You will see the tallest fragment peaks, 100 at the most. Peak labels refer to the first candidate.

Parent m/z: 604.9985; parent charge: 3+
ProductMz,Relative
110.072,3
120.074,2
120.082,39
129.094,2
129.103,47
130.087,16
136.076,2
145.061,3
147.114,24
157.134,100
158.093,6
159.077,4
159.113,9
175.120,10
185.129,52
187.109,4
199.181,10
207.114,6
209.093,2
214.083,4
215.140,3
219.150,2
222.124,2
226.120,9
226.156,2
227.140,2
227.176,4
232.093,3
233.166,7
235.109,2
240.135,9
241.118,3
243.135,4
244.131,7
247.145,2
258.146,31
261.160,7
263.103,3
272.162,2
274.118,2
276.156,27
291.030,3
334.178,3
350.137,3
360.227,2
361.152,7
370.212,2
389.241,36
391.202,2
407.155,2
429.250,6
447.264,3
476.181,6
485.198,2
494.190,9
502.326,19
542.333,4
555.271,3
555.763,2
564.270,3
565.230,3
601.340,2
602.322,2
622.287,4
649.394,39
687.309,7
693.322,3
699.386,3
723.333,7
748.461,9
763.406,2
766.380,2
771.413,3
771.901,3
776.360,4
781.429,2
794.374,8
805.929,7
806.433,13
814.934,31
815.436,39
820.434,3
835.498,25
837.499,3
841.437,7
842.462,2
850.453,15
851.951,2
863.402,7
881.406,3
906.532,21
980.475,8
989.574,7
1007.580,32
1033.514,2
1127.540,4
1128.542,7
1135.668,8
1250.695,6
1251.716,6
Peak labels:
mz,ion
147.114,y1
276.156,y2
389.241,y3
502.326,y4
649.394,y5
748.461,y6
835.498,y7
906.532,y8
1007.580,y9
1135.668,y10
1250.695,y11
699.386,y12²⁺
771.413,y14²⁺
814.934,y15²⁺
850.453,y16²⁺
185.129,b2
272.162,b3
129.103,y1-H2O
130.087,y1-NH3
258.146,y2-H2O
989.574,y9-H2O
805.929,y15-H2O²⁺
841.437,y16-H2O²⁺
157.134,a2
145.061,int(SG)
159.077,int(AS)
159.113,int(SV-CO)
187.109,int(SV)
199.181,int(LL-CO)
207.114,int(SF-CO)
214.083,int(SGS-H2O)
215.140,int(LE-CO)
219.150,int(VF-CO)
227.176,int(LL)
232.093,int(SGS)
233.166,int(FL-CO)
235.109,int(SF)
243.135,int(LE)
244.131,int(DK)
247.145,int(VF)
261.160,int(FL)
263.103,int(FD)
334.178,int(SVF)
350.137,int(SFD)
360.227,int(VFL)
391.202,int(FDK)
407.155,int(GSFD)
447.264,int(SVFL)
120.082,imm(F)
806.433,y15-H2O²⁺+i
815.436,y15²⁺+i
First choice: LASGSFDKTASVFLLEK
Confidence: almost certain, 99%
Modifications: none
Precursor mass error: +3.7 ppm
Share of listed intensity explained: 79%
Bond coverage: 15 of 16
Species: Homo sapiens
Order taken from the database: G4-S5

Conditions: The sample material stems from Homo sapiens. The protease here was trypsin. These are HCD spectra.